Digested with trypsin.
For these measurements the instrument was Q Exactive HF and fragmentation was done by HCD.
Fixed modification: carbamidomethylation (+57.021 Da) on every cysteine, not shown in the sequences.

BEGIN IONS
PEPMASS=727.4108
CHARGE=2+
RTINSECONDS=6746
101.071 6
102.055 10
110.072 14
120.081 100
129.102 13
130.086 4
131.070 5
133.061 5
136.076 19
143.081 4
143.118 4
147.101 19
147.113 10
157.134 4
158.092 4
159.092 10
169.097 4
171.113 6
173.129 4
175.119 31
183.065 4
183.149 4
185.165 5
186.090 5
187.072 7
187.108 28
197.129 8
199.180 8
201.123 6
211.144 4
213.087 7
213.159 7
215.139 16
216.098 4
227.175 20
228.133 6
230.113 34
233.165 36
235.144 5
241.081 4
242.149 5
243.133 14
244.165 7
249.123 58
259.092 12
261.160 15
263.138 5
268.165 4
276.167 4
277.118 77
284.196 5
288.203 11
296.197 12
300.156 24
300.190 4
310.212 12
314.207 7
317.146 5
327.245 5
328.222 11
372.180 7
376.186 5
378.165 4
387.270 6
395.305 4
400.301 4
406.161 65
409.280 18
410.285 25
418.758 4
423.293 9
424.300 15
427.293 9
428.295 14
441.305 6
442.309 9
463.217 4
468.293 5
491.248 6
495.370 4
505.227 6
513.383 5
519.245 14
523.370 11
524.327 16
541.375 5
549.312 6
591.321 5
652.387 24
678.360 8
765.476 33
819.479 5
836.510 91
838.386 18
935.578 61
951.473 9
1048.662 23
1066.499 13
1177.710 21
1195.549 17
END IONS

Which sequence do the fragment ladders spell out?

The precursor at m/z 727.4108 with charge 2+ has a neutral mass of 1452.807 Da.

y series read C-terminus first; origin at water plus a proton (19.018):
y1 175.119: +156.101 = R
y2 288.203: +113.084 = L/I
y3 387.270: +99.067 = V
y4 524.327: +137.057 = H
y5 652.387: +128.060 = Q
y6 765.476: +113.089 = L/I
y7 836.510: +71.034 = A
y8 935.578: +99.068 = V
y9 1048.662: +113.084 = L/I
y10 1177.710: +129.048 = E
Step from the last y ion to MH+: 276.10 = a gap that could be E + F

b ions: N-terminus first, starting mass one proton (1.007):
b2 277.118: +276.111 = a gap that could be E + F
b3 406.161: +129.043 = E
b4 519.245: +113.084 = L/I

From these steps alone: [gap 276.111]ELVALQHVLR. Leu and Ile weigh the same, so both are written L.

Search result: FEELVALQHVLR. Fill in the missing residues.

FE accounts for the 276.111 gap (calc. 276.111).
Calculated mass 1452.809 Da; observed 1452.807 Da.

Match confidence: 99%
Annotated peaks:
imm(Q) 101.07
imm(E) 102.06
imm(H) 110.07
imm(F) 120.08
VA-CO internal 143.12
y1-NH3 158.09
VA internal 171.11
y1 175.12
LV-CO internal 185.17
LV internal 213.16
EL-CO internal 215.14
EE-H2O internal 241.08
LQ internal 242.15
EL internal 243.13
a2 249.12
EE internal 259.09
b2 277.12
LVA internal 284.20
y2 288.20
EEL internal 372.18
a3 378.17
y3 387.27
b3 406.16
y7(2+) 418.76
y8(2+) 468.29
a4 491.25
b4 519.25
y4 524.33
y5 652.39
y6 765.48
y7-NH3 819.48
y7 836.51
y8 935.58
y9 1048.66
y10 1177.71